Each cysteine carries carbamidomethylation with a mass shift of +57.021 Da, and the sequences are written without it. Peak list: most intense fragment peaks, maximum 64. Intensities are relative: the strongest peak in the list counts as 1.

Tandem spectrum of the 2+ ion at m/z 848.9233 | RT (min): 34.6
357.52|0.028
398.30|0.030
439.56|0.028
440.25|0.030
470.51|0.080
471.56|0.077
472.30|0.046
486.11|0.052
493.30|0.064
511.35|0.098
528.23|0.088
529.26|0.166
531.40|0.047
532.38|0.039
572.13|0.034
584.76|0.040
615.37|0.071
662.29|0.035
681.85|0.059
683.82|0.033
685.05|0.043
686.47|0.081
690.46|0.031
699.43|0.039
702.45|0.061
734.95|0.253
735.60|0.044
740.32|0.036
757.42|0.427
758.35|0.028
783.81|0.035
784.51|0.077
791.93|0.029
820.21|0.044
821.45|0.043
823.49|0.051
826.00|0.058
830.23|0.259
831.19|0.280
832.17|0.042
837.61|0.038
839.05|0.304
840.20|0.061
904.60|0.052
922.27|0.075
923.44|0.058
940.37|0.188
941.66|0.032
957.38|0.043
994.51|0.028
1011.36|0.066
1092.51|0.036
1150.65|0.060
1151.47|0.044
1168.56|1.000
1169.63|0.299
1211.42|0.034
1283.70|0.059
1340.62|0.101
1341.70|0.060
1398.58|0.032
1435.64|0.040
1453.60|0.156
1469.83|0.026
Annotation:
y5 615.37
y6 +A 686.47
y7 +A 757.42
y11 1168.56
y11(2+) 584.76
y12 +D 1283.70
y14(2+) +GG 699.43
y15(2+) +A 734.95
b6 529.26
b10 940.37
b11 +A 1011.36
b13 +AE 1211.42
b15 +EL 1453.60
y11-H2O 1150.65
b6-H2O 511.35
b9-H2O 823.49
b11-NH3 994.51
b15-H2O 1435.64
y13 or b14 1340.62
y7 M+1 758.35
y11-H2O M+1 1151.47
y11 M+1 1169.63
Candidate: LN[Deamidated]AGGDPNTVAAEELPK (leaning)
Precursor neutral mass: 1695.832 Da

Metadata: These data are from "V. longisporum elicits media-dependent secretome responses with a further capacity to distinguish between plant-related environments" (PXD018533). The biological material was derived from Verticillium longisporum. enzyme=trypsin. Fragment spectra were generated by CID and measured on LTQ Orbitrap Velos. Low-resolution MS/MS; allow 0.5 m/z on fragment masses.